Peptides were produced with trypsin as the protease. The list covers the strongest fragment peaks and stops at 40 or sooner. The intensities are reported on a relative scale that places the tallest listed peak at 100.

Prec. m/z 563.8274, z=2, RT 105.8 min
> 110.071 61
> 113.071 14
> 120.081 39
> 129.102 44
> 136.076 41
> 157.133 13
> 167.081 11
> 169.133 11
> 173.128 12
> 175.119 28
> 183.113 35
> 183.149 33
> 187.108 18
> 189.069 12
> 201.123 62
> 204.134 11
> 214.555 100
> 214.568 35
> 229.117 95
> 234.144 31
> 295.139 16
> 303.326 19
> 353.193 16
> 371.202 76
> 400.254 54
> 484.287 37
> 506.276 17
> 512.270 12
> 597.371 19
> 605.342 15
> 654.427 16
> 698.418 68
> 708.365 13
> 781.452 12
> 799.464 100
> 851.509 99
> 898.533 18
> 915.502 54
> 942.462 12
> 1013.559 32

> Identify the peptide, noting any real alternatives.
LDVTTLLHSK [99%]

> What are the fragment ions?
[(799.464, "y7"), (229.117, "b2"), (371.202, "y3"), (698.418, "y6"), (201.123, "a2"), (110.071, "imm H"), (129.102, "y1-H2O"), (484.287, "y4"), (1013.559, "y9"), (234.144, "y2"), (597.371, "y5"), (898.533, "y8"), (353.193, "y3-H2O"), (512.270, "b5-H2O"), (781.452, "y7-H2O")]

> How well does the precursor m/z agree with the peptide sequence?
Calculated m/z 563.8270 implies an error of +0.8 ppm.